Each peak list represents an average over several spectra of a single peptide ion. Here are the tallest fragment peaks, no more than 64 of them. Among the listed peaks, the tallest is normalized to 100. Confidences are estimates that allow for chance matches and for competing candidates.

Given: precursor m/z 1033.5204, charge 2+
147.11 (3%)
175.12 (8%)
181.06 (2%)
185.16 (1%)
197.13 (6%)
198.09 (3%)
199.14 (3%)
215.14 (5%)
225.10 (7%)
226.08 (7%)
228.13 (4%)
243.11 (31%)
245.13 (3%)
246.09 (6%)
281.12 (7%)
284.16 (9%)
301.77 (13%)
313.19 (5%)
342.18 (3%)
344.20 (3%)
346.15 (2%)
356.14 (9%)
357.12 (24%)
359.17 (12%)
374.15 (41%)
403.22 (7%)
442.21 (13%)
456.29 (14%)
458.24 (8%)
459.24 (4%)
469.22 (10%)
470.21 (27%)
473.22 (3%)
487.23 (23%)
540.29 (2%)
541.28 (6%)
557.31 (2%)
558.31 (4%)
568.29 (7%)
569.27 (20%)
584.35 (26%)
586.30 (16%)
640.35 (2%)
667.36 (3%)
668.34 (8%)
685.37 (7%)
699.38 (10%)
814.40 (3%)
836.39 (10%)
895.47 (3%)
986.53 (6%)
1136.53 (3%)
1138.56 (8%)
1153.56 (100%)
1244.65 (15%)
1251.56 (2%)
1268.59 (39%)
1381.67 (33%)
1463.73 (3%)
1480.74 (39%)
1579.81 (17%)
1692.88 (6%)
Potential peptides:
1. QNMLVVIDPNQDDQPALR - 0.99
Modifications: none
Molecular formula: C87H144N26O30S
Monoisotopic mass: 2065.0262 Da
From protein: Universal stress protein E (uspE, P0AAC0)
Location: 5-22
Order not shown by the fragments: Q1-N2, P9-Q11, P15-L17
Assigned peaks: 1153.56 = y10, 374.15 = b3, 1480.74 = y13, 1268.59 = y11, 1381.67 = y12, 243.11 = b2, 470.21 = b4-NH3, 584.35 = y5, 357.12 = b3-NH3, 487.23 = b4, 569.27 = b5-NH3, 1579.81 = y14, 586.30 = b5, 456.29 = y4, 359.17 = internal NML, 469.22 = b4-H2O, 699.38 = y6, 356.14 = b3-H2O, 175.12 = y1, 458.24 = internal NMLV, 668.34 = b6-NH3, 226.08 = b2-NH3, 685.37 = b6, 568.29 = b5-H2O, 225.10 = b2-H2O, 1692.88 = y15, 246.09 = internal NM, 459.24 = a4, 558.31 = a5, 895.47 = b8-H2O, 344.20 = internal MLV, 245.13 = internal ML, 1136.53 = y10-NH3, 814.40 = y7, 667.36 = b6-H2O, 199.14 = internal VV, 1251.56 = y11-NH3, 346.15 = a3

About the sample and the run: The sample is from Escherichia coli. These are HCD spectra.